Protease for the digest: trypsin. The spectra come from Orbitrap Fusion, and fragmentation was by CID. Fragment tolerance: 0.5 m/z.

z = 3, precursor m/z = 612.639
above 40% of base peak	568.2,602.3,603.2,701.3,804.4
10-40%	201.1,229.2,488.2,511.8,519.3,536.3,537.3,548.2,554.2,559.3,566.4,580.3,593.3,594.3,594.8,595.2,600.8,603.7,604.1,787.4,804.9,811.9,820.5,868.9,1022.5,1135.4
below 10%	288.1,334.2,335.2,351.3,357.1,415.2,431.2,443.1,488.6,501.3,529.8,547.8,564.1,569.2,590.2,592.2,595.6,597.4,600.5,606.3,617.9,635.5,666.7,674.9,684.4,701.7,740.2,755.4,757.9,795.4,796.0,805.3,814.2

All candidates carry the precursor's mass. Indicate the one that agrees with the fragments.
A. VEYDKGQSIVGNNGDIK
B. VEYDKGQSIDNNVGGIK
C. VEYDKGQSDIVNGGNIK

Answer: C, VEYDKGQSDIVNGGNIK.

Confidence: near certain
Peak identities:
a2	201.1
b2	229.2
y7^2	351.3
y4	431.2
y5	488.2
b9^2	511.8
b10-H2O^2	559.3
b10^2	568.2
y6	602.3
b11^2	617.9
b12^2	674.9
y7-NH3	684.4
y7	701.3
y15-H2O^2	795.4
y15^2	804.4
b7	820.5
y16^2	868.9
b9	1022.5
b10	1135.4